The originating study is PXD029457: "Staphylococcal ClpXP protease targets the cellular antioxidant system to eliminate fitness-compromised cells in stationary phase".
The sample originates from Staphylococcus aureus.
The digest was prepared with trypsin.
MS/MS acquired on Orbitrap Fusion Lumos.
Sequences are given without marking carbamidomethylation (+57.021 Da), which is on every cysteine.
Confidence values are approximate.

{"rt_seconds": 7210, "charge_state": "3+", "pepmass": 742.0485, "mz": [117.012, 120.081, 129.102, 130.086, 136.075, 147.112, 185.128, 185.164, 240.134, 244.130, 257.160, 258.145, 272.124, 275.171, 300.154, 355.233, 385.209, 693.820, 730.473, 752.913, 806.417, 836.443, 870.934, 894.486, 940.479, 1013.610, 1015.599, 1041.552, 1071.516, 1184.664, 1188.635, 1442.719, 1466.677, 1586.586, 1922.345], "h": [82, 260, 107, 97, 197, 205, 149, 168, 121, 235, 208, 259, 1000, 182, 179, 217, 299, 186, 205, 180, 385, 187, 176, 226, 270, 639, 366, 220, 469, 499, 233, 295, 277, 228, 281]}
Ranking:
1. DGVIVEGLADALMNHSDLVQK, 90%
Molecular formula: C95H158N26O33S | Error: +1.4 ppm | Matched intensity: 47% | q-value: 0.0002 | Neutral mass: 2223.124 Da | Order not fixed by the main ion series: D1-V3, G7-L12, N14-V19
Assigned peaks: 129.102 y1-H2O; 130.086 y1-NH3; 147.112 y1; 185.128 LA internal; 244.130 a3; 257.160 y2-H2O; 258.145 y2-NH3; 272.124 b3; 275.171 y2; 300.154 EGL internal; 385.209 b4; 806.417 y15++; 836.443 b9-H2O; 870.934 y16++; 940.479 y8; 1071.516 y9